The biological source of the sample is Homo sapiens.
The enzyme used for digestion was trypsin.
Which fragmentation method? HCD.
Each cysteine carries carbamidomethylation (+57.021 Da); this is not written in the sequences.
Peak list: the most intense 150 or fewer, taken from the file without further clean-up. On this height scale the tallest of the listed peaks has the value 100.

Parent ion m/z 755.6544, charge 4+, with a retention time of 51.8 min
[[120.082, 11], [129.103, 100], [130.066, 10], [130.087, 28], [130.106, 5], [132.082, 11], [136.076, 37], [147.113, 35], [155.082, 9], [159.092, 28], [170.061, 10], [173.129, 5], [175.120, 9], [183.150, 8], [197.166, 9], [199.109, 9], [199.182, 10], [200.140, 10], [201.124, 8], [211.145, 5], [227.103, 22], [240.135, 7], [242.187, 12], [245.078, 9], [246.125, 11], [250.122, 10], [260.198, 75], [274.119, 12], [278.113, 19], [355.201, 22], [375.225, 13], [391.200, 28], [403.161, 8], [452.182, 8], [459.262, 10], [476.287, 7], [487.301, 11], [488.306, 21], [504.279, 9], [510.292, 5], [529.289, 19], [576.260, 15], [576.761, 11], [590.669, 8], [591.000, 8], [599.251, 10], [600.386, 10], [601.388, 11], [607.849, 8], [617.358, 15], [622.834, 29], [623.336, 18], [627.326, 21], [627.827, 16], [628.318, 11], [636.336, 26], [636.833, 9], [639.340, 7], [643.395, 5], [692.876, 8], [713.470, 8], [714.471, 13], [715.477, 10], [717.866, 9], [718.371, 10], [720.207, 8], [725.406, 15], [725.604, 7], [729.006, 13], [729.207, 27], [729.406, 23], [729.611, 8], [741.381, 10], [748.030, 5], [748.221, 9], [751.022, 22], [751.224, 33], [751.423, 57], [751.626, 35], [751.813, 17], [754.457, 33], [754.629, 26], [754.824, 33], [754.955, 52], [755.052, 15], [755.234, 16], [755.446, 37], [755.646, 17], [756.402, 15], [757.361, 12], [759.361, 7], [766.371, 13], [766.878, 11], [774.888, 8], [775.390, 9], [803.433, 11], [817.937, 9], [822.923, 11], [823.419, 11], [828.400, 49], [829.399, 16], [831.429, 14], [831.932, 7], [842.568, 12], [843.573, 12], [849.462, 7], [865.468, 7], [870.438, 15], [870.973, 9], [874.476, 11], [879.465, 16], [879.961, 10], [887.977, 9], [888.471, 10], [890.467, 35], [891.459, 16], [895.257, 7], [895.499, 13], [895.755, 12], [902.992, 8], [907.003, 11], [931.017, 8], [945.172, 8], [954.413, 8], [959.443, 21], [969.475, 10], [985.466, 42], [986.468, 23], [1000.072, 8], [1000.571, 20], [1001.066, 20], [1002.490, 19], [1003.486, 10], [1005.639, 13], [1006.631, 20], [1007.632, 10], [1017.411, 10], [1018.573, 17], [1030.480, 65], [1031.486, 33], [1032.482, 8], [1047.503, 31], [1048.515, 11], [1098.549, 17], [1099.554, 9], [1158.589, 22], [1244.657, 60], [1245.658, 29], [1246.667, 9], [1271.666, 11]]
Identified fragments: 147.113 -> y1, 260.198 -> y2, 375.225 -> y3, 488.306 -> y4, 617.358 -> y5, 803.433 -> y6, 890.467 -> y7, 1018.573 -> y8, 1244.657 -> y10, 622.834 -> y10²⁺, 874.476 -> y14²⁺, 931.017 -> y15²⁺, 718.371 -> b13²⁺, 775.390 -> b14²⁺, 129.103 -> y1-H2O, 130.087 -> y1-NH3, 242.187 -> y2-H2O, 865.468 -> y14-H2O²⁺, 822.923 -> b15-H2O²⁺, 879.465 -> b16-H2O²⁺, 355.201 -> internal-PEK, 391.200 -> internal-LYN, 403.161 -> internal-SWE, 136.076 -> Y immonium, 159.092 -> W immonium, 130.106 -> y1-H2O M+1, 623.336 -> y10²⁺ M+1, 823.419 -> b15-H2O²⁺ M+1, 879.961 -> b16-H2O²⁺ M+1, 1245.658 -> y10 M+1, 1246.667 -> y10 M+2
Rank 1: TLAESMGIEVKLYNLLPEKSWEIDLK
Conf.: 0.90
Alternatives: none
Theoretical neutral mass: 3018.5988 Da
Share of listed intensity explained: 29%
Backbone bonds with an ion: 13 of 25
From protein: Tyrosine aminotransferase (TAT, P17735)
Location: 174-199
Protein's organism: Homo sapiens
Precursor neutral mass: 3018.588 Da